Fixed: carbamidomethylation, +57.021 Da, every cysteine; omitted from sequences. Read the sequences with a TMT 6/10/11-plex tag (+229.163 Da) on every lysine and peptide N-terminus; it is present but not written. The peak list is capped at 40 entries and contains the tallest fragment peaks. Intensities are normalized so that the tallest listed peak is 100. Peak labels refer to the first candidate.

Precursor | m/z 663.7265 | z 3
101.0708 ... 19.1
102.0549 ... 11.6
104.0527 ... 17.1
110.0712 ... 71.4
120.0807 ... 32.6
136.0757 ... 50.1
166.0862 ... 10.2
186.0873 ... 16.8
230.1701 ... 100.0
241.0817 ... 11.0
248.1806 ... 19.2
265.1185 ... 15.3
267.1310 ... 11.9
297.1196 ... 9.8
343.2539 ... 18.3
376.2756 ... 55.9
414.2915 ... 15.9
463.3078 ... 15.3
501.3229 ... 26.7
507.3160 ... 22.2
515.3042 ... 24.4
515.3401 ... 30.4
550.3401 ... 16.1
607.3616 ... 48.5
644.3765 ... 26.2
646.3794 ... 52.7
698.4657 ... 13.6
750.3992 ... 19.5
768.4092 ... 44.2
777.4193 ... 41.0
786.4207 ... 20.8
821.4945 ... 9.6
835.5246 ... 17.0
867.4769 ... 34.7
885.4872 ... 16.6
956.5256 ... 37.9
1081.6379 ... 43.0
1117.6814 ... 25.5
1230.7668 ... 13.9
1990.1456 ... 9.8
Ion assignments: 376.2756 = y1 +K, 463.3078 = y2 +S, 550.3401 = y3 +S, 607.3616 = y4 +G, 821.4945 = y6 +TL, 515.3042 = b3 +AVD, 786.4207 = b6 +PSS, 885.4872 = b7 +V, 956.5256 = b8 +A, 768.4092 = b6-H2O, 867.4769 = b7-H2O, 230.1701 = tag ion
Matches:
1. AVDPSSVALVTLGSSK (almost certain, 99%)
PTMs: only the fixed ones
Elemental formula: C82[13C]8H155N19[15N]2O28
Error: +0.9 ppm
Intensity explained: 39%
Protein match: Nuclear pore membrane glycoprotein 210 (NUP210, Q8TEM1)
Species: Homo sapiens
Precursor neutral mass: 1988.158 Da

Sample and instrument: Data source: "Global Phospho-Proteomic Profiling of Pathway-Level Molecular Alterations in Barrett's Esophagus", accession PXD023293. The sample comes from Homo sapiens. Recorded for this sample: material: esophageal biopsy; multiplexed: Barrett's esophagus, paired adjacent normal and non-Barrett's control biopsies. Cleavage enzyme: trypsin. The mass spectrometer was Q Exactive HF-X. Peaks come from MaxQuant's processed lists, in which most multiply charged fragments are given as 1+.